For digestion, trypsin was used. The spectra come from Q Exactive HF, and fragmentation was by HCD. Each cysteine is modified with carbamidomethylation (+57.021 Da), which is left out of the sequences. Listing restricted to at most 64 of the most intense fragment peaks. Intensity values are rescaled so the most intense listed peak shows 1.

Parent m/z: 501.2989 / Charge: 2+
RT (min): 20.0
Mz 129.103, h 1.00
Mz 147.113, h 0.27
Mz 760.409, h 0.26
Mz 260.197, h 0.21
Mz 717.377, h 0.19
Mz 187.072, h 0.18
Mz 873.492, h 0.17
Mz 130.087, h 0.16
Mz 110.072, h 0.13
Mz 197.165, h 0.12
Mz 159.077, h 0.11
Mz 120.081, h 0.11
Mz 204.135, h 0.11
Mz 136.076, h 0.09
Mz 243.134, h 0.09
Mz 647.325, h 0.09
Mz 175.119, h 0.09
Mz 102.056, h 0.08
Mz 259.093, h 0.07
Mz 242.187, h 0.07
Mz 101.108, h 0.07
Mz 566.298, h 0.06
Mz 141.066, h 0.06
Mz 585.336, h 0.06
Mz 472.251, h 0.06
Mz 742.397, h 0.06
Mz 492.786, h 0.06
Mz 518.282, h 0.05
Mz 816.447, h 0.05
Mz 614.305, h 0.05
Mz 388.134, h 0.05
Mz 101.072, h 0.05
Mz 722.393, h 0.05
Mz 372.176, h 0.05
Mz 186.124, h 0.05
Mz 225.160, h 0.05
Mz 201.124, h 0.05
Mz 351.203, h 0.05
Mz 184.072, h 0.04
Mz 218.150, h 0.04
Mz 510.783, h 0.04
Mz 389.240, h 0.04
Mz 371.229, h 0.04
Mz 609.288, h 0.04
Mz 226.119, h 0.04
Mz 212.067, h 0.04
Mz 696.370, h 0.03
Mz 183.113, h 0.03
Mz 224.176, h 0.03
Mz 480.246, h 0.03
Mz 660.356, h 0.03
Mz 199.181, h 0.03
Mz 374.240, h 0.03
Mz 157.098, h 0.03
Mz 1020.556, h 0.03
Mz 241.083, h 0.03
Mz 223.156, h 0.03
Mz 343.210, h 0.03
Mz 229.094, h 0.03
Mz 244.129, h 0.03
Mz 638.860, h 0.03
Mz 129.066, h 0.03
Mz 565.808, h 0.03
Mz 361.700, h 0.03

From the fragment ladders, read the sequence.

Neutral mass 1000.583 Da (precursor m/z 501.2989, 2+).

The y series is read from the C-terminus and starts from water plus a proton (19.018):
y1 147.113: +128.095 = K
y2 260.197: +113.084 = L/I
y3 389.240: +129.043 = E
y4 518.282: +129.042 = E
y5 647.325: +129.043 = E
y6 760.409: +113.084 = L/I
y7 873.492: +113.083 = L/I
The last y ion falls 128.10 short of MH+, which corresponds to K

b series (read from the N-terminus; start 1.007, a proton):
b2 242.187: +241.180 = a gap that may be K + L/I (this step gives no order)
b? 742.397: +500.210 = an unassigned stretch
Final b -> MH+ less water: 241.18 = a gap that may be K + L/I (this step gives no order)

The sequence assigned to this spectrum is KLIEEELK, and its computed mass is 1000.580 Da. Caveat: nothing in these steps tells L from I.

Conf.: confident
Peak identities: 101.108 [a1], 102.056 [E immonium], 129.103 [y1-H2O], 130.087 [y1-NH3], 147.113 [y1], 224.176 [b2-H2O], 225.160 [b2-NH3], 242.187 [b2], 260.197 [y2], 371.229 [y3-H2O], 372.176 [IEE internal], 388.134 [EEE internal], 389.240 [y3], 492.786 [precursor-NH3^2], 518.282 [y4], 647.325 [y5], 742.397 [b6], 760.409 [y6], 873.492 [y7]